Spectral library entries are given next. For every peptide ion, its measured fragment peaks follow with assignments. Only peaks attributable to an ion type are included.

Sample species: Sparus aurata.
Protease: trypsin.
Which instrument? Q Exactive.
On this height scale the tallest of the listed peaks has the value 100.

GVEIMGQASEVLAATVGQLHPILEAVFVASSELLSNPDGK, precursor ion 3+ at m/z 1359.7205
286.138 : 100 (b3)
371.228 : 19 (a4)
399.222 : 34 (b4)
416.212 : 59 (y4)
530.258 : 43 (b5)
617.285 : 39 (y6)
715.343 : 13 (b7)
730.369 : 16 (y7)
786.376 : 22 (b8)
984.439 : 11 (b10-H2O)
1059.525 : 11 (y10)
1146.553 : 11 (y11)
1217.595 : 32 (y12)
1261.158 : 12 (y24 2+)
1316.659 : 11 (y13)
1396.739 : 20 (y27 2+)
1432.259 : 21 (y28 2+)
1432.759 : 49 (y28 2+ iso1)
1463.727 : 19 (y14)
1464.735 : 20 (y14 iso1)
1488.796 : 25 (y29 2+)
1538.333 : 16 (y30 2+)
1602.865 : 11 (y31 2+)
1633.837 : 14 (y16)
1646.375 : 25 (y32 2+)
1681.873 : 14 (y33 2+)
1774.426 : 17 (b35 2+)
1774.929 : 63 (b35 2+ iso1)
1839.943 : 18 (y36 2+)
2086.095 : 34 (y20)
2223.145 : 15 (y21)
Conf.: 90%

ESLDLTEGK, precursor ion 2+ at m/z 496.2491
74.060 : 4 (imm. T)
84.045 : 9 (imm. E-H2O)
84.081 : 11 (imm. K-NH3)
86.097 : 100 (imm. L/I)
102.055 : 12 (a1)
129.102 : 16 (y1-H2O)
130.086 : 5 (y1-NH3)
147.112 : 10 (y1)
173.128 : 11 (int SL-CO)
187.071 : 5 (int EG)
187.143 : 10 (int LT-CO)
189.086 : 6 (a2)
197.128 : 7 (int LT-H2O)
199.071 : 8 (b2-H2O)
201.123 : 11 (int SL)
204.134 : 15 (y2)
215.138 : 8 (int LT)
217.081 : 4 (b2)
229.118 : 7 (int LD)
312.154 : 6 (b3-H2O)
315.165 : 5 (y3-H2O)
333.175 : 6 (y3)
427.181 : 6 (b4-H2O)
434.223 : 14 (y4)
547.306 : 9 (y5)
662.332 : 14 (y6)
Conf.: 99%